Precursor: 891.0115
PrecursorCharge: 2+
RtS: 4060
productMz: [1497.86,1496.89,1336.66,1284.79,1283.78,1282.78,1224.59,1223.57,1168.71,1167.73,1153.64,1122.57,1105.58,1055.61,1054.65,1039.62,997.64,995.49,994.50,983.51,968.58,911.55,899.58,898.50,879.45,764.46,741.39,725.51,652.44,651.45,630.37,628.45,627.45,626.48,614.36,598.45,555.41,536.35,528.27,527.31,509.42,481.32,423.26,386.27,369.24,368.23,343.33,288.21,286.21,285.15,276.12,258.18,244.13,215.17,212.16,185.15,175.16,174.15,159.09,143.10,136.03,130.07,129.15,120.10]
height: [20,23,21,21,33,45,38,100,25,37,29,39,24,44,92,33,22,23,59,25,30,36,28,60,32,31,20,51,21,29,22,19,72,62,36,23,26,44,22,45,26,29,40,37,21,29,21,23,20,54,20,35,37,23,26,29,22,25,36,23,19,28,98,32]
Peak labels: 175.16 is y1 +R | 288.21 is y2 +I | 627.45 is y5 +PLE | 898.50 is y8 +GTI | 997.64 is y9 +V | 1054.65 is y10 +G | 1167.73 is y11 +L | 1282.78 is y12 +D | 1496.89 is y14 +TI | 285.15 is b2 +(cam)-VQ | 386.27 is b3 +T | 614.36 is b5 +ID | 368.23 is b3-H2O | 481.32 is b4-H2O | 129.15 is a1 | 628.45 is y5 13C | 899.58 is y8 13C | 1055.61 is y10 13C | 1168.71 is y11 13C | 1283.78 is y12 13C | 1497.86 is y14 13C
Proposed sequence: (cam)-VQTIDLGVGTIPLEIR
Probability correct: 70%
Neutral mass: 1780.008 Da

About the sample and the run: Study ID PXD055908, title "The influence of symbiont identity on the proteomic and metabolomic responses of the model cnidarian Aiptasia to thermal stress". The biological material was derived from Exaiptasia diaphana. Digestion enzyme: trypsin. Measured on Orbitrap Fusion Lumos (HCD). Fragments were measured at unit resolution, so match them within 0.5 m/z.